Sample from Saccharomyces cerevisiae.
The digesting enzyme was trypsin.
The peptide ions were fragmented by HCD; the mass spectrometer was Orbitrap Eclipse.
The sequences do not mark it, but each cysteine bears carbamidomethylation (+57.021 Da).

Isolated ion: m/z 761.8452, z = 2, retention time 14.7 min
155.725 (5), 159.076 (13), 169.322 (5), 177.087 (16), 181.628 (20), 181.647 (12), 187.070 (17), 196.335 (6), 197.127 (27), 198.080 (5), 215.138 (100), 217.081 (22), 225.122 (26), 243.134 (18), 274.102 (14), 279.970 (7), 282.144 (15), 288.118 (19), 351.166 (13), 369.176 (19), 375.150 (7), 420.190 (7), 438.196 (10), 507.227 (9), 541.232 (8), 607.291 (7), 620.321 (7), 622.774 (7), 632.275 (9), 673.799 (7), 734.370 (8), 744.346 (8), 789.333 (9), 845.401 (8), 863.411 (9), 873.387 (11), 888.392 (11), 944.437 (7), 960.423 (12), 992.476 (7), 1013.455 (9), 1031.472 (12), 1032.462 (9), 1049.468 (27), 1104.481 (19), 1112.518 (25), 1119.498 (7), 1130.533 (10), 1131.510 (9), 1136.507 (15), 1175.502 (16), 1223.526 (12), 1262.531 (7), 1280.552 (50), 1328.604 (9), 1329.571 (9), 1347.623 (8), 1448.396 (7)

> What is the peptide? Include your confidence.
1. EIGSSGEENKVTDAS (prob. 99%)

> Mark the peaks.
a2	215.14
y13	1280.55
y10	1049.47
b2-H2O	225.12
b11-H2O	1112.52
TD internal	217.08
b4-H2O	369.18
TDA internal	288.12
b2	243.13
GE internal	187.07
y2	177.09
y11	1136.51
b3-H2O	282.14
y3-H2O	274.10
y2-H2O	159.08
b10	1031.47
y12	1223.53
b11	1130.53
b13-NH3	1329.57
y8	863.41
b13-H2O	1328.60
y13-NH3++	632.28
b8	789.33
y10-NH3	1032.46
b10-H2O++	507.23
b10-H2O	1013.46
y7	734.37
y8-H2O	845.40
y6	620.32
y11-NH3	1119.50
y13-H2O	1262.53
b13++	673.80
b12-H2O++	607.29
y4-H2O	375.15

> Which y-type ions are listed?
y2, y6, y7, y8, y10, y11, y12 and y13.